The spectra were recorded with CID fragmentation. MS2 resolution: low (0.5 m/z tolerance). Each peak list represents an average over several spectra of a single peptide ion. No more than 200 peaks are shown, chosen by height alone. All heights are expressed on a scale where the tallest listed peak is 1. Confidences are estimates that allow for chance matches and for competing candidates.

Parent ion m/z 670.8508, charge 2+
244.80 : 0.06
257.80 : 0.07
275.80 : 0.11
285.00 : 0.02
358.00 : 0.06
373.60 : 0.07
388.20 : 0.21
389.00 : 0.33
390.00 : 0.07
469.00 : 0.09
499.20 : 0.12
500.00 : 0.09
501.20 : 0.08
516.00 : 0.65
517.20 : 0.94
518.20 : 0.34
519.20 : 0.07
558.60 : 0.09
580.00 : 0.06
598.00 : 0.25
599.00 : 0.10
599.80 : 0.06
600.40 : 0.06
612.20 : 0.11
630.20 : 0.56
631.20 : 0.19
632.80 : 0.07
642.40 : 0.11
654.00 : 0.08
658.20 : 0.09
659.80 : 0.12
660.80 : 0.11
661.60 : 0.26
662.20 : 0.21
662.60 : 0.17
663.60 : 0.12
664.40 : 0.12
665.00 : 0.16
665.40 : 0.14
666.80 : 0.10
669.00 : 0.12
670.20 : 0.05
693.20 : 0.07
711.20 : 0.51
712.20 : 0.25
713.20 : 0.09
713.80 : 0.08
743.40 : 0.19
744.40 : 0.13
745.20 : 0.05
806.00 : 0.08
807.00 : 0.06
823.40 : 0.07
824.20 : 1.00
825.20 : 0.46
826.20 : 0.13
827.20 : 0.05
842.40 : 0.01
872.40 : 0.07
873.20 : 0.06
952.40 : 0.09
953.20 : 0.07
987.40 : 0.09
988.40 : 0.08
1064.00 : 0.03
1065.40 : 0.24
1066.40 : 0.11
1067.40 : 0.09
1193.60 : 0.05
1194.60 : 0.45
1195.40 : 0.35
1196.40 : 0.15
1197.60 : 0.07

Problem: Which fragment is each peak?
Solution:
y2 275.80
y3 389.00
y3 isotope 390.00
b4 469.00
y4-H2O 499.20
y4 517.20
y4 isotope 518.20
y9^2+ 558.60
b5-H2O 580.00
b5 598.00
b5 isotope 599.00
y5-H2O 612.20
y5 630.20
y5 isotope 631.20
p-H2O^2+ 661.60
b6-H2O 693.20
b6 711.20
b6 isotope 712.20
y6 743.40
b7 824.20
b7 isotope 825.20
y7 872.40
b8 952.40
y8 987.40
y8 isotope 988.40
b9 1065.40
b9 isotope 1066.40
b10 1194.60
b10 isotope 1195.40

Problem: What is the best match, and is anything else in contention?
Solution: {"Q(-17.03)LEDELIQLEK": "near certain, 99%"}

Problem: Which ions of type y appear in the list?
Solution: y2, y3, y4, y5, y6, y7, y8 and y9.

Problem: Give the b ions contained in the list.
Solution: b4, b5, b6, b7, b8, b9 and b10.

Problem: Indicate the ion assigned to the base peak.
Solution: For m/z 824.20, the assignment is b7: the first 7 residues (QLEDELI), charge 1+.